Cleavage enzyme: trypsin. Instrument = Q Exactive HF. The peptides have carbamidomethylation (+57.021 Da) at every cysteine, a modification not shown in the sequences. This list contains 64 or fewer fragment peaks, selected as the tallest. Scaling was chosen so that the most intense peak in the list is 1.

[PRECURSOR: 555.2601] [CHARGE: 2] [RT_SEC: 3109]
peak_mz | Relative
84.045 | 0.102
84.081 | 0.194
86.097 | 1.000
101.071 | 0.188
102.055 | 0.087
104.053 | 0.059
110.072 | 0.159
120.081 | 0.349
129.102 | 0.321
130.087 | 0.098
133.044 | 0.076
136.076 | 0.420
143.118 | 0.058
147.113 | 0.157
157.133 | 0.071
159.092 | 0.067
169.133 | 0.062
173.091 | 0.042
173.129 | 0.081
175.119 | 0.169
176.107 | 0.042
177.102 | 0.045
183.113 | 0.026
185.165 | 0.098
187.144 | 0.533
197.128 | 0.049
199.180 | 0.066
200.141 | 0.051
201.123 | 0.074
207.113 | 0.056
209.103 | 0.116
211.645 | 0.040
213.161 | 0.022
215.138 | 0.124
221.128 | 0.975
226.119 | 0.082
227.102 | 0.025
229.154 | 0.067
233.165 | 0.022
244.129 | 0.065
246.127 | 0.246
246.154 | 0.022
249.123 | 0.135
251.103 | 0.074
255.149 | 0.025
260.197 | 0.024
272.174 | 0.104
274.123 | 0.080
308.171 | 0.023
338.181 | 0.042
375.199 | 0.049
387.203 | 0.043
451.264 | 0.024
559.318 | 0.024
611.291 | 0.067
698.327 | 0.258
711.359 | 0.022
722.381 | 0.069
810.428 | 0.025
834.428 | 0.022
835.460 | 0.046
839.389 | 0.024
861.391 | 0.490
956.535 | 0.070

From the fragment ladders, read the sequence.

The neutral mass calculated from the precursor m/z 555.2601 and charge 2+ is 1108.506 Da.

y ions read from the C-terminal end; the starting point is water plus a proton (19.018):
y1 175.119: +156.101 = R
y2 338.181: +163.062 = Y
y3 451.264: +113.083 = L/I
y4 611.291: +160.027 = C(+57.02)
y5 698.327: +87.036 = S
y6 861.391: +163.064 = Y
Remaining mass between the last y ion and MH+: 248.12 = a gap that may be F + T (this step gives no order)

Together the steps give <gap 248.12>YSCLYR, with each open stretch written as its mass. Each L may be isoleucine.

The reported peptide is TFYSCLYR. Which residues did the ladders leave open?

The gap of 248.12 is TF, calculated 248.116.
Calculated mass 1108.501 Da; observed 1108.506 Da.

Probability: 99%
Assigned peaks:
175.12 → y1
338.18 → y2
451.26 → y3
611.29 → y4
698.33 → y5
861.39 → y6
249.12 → b2
221.13 → a2
246.13 → int CL-CO
251.10 → int YS
274.12 → int CL
86.10 → L/I immonium
120.08 → F immonium
133.04 → C(cam) immonium
136.08 → Y immonium